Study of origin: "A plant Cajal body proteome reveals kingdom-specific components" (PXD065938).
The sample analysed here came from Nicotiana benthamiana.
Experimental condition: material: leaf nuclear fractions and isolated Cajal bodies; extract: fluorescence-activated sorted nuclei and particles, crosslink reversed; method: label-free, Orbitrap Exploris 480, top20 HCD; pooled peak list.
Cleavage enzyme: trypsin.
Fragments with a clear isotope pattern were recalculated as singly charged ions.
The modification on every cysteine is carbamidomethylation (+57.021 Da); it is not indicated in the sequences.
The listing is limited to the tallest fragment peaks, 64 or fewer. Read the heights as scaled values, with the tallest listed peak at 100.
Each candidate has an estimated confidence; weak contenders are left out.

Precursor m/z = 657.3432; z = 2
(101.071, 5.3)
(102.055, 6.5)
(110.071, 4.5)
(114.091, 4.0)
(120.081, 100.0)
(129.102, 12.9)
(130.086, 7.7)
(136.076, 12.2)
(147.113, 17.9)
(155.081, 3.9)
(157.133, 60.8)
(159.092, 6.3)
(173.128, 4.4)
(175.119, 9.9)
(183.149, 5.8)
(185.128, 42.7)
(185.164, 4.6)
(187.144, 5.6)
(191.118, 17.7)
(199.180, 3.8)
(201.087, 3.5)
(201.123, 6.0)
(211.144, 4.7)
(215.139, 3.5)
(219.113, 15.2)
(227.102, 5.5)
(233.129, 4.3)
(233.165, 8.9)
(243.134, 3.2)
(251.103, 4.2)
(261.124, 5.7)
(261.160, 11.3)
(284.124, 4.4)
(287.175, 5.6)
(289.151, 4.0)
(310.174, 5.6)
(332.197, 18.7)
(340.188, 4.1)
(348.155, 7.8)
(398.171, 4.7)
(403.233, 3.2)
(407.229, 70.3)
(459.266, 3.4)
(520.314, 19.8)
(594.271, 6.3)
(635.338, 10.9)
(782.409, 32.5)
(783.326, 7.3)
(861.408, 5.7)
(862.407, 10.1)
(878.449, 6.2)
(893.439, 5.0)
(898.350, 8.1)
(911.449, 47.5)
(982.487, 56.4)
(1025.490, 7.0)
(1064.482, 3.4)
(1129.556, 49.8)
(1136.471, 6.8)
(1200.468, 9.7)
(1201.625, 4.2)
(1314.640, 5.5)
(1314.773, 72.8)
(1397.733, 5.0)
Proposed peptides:
- ALFAEFDLPYK, confident, 99%
Modified residues: none; Precursor mass error: +1.1 ppm; Explained intensity: 72%; Bonds covered: 9 of 10; Measured neutral mass: 1312.672 Da
Assignments: 102.055 -> imm(E), 120.081 -> imm(F), 129.102 -> y1-H2O, 130.086 -> y1-NH3, 136.076 -> imm(Y), 147.113 -> y1, 157.133 -> a2, 183.149 -> int(LP-CO), 185.128 -> b2, 191.118 -> int(FA-CO), 201.087 -> int(AE), 211.144 -> int(LP), 219.113 -> int(FA), 233.129 -> int(PY-CO), 233.165 -> int(LF-CO), 261.124 -> int(PY), 261.160 -> int(LF), 310.174 -> y2, 332.197 -> b3, 348.155 -> int(FAE), 403.233 -> b4, 407.229 -> y3, 520.314 -> y4, 635.338 -> y5, 782.409 -> y6, 893.439 -> y7-H2O, 911.449 -> y7, 982.487 -> y8, 1129.556 -> y9